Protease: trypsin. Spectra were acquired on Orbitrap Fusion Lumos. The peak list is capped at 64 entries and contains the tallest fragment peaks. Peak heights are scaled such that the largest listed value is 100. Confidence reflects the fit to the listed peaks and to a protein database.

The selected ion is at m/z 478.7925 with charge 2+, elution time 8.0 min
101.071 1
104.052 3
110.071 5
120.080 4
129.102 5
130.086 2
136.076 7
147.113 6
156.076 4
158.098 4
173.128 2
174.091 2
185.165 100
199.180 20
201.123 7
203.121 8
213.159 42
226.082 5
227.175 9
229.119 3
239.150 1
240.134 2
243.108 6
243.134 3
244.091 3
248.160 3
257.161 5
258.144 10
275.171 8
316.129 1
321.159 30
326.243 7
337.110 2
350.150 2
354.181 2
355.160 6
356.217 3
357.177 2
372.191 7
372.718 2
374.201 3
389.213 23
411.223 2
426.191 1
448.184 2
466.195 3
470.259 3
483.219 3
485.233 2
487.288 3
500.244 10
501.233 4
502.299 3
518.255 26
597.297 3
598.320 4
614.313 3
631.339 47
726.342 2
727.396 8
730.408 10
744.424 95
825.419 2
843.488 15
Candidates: {"LVLLENQK": "99%"}
Formula: C43H77N11O13
Monoisotopic mass: 955.5702 Da
Error: +0.2 ppm
Intensity explained: 77%
Backbone bonds with an ion: 7 of 7
Measured neutral mass: 955.570 Da
Matched peaks:
185.165,a2
744.424,y6
631.339,y5
213.159,b2
518.255,y4
389.213,y3
199.180,LL-CO internal
843.488,y7
258.144,y2-NH3
500.244,y4-H2O
227.175,LL internal
727.396,y6-NH3
275.171,y2
326.243,b3
372.191,y3-NH3
243.108,NQ internal
147.113,y1
129.102,y1-H2O
226.082,EN-H2O internal
257.161,y2-H2O
501.233,y4-NH3
614.313,y5-NH3
356.217,LLE internal
244.091,EN internal
243.134,LE internal
470.259,LLEN internal
485.233,LENQ internal
130.086,y1-NH3
357.177,LEN internal
372.718,y6^2
101.071,immonium Q